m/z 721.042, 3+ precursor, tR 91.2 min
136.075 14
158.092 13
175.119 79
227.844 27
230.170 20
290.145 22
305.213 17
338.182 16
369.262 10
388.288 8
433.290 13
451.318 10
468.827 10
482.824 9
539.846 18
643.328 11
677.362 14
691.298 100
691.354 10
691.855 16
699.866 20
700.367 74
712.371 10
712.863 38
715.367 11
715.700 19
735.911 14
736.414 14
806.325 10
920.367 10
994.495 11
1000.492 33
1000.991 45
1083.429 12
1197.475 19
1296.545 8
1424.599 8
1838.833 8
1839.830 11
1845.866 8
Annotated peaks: [(175.119, "y1 +R"), (290.145, "y2 +D"), (691.298, "y6"), (806.325, "y7 +D"), (920.367, "y8 +N"), (1083.429, "y9 +Y"), (1197.475, "y10 +N"), (1296.545, "y11 +V"), (1424.599, "y12 +Q"), (369.262, "b1++ +(tmtpro)-K(tmtpro)"), (433.290, "b2++ +Q"), (482.824, "b3++ +V"), (539.846, "b4++ +N"), (735.911, "b7++ +YND"), (158.092, "y1-NH3"), (715.367, "precursor-NH3+++"), (136.075, "imm. Y"), (305.213, "cleaved tag"), (715.700, "precursor-NH3+++ 13C"), (736.414, "b7++ 13C")]
Rank 1: (tmtpro)-K(tmtpro)QVNYNDGSQEDR
P(correct): 99%
Close rivals: nothing close
Modified residues: a TMTpro tag on the N-terminus and a TMTpro tag on K1; Chemical formula: C78[13C]14H147N23[15N]4O32; Calculated mass: 2160.1057 Da; Explained intensity: 51%; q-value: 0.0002; Protein match: Chromodomain-helicase-DNA-binding protein 4 (CHD4, Q14839); Taxon: Homo sapiens; Measured neutral mass: 2160.104 Da; Residues whose order the peaks leave open: G8-E11

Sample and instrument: Organism(s): Homo sapiens. The sample: method: TMTpro 18-plex, Orbitrap HCD MS2. Enzymatic digestion was performed using trypsin. How were the ions fragmented? By HCD.